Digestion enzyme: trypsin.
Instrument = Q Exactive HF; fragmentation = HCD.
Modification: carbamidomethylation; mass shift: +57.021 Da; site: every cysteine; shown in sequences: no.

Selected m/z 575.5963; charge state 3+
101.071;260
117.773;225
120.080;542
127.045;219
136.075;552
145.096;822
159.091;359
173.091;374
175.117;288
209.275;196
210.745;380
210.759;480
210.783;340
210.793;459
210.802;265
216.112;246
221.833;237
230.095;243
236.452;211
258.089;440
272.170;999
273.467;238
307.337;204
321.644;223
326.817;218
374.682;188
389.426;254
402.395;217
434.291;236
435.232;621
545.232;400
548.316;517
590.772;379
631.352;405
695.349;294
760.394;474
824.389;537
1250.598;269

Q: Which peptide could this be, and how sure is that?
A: {"TAGWEPCVEM[Oxidation]LYPR": "99%"}

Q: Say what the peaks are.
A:
- y(2), 272.170
- a(2), 145.096
- y(3), 435.232
- imm. Y, 136.075
- y(6), 824.389
- y(4), 548.316
- y(6)-CH4SO, 760.394
- internal-PC, 258.089
- y(5)-CH4SO, 631.352
- b(5), 545.232
- y(9)++, 590.772
- b(2), 173.091
- imm. W, 159.091
- y(5), 695.349
- y(1), 175.117
- internal-PC-CO, 230.095

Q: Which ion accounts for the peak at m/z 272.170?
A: m/z 272.170 is identified as y(2), representing the last 2 residues (PR), charge 1+.